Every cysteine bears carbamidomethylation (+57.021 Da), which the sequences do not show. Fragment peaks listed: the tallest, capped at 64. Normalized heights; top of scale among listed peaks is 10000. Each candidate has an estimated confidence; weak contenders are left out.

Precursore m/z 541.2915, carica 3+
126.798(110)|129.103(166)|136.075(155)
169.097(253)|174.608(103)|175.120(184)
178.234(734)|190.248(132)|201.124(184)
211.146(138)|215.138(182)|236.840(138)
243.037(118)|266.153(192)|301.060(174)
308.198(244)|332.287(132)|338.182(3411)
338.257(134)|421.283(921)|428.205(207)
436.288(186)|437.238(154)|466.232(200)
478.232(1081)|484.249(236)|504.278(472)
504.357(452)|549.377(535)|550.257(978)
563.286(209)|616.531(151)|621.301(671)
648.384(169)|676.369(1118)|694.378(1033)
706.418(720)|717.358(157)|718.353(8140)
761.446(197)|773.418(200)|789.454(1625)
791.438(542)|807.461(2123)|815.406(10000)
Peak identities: 175.120: y1 | 338.182: y2 | 550.257: y4 | 621.301: y5 | 718.353: y6 | 815.406: y7 | 694.378: b6 | 807.461: b7 | 466.232: b4-H2O | 563.286: b5-H2O | 676.369: b6-H2O | 789.454: b7-H2O | 169.097: int(PA) | 211.146: int(PL) | 308.198: int(PPL) | 421.283: int(PPLL) | 478.232: int(PPAPD) | 136.075: immonium Y
Peptide call: EEKPPLLPPAPDYR
Confidence: 99%
Formula: C75H116N18O22 | Theoretical neutral mass: 1620.8512 Da | Cleavages seen: 7 of 13 | Measured neutral mass: 1620.853 Da

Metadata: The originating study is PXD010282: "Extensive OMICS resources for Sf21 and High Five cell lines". The study's record names Spodoptera frugiperda and Trichoplusia ni. Sample details: strain: High Five; material: cells; extract: tryptic peptides, high pH reversed-phase prefractionated; method: MaxQuant Andromeda peak list, HCD FTMS. Digestion enzyme: trypsin. Fragment peaks have been charge-reduced to 1+ wherever their charge could be determined.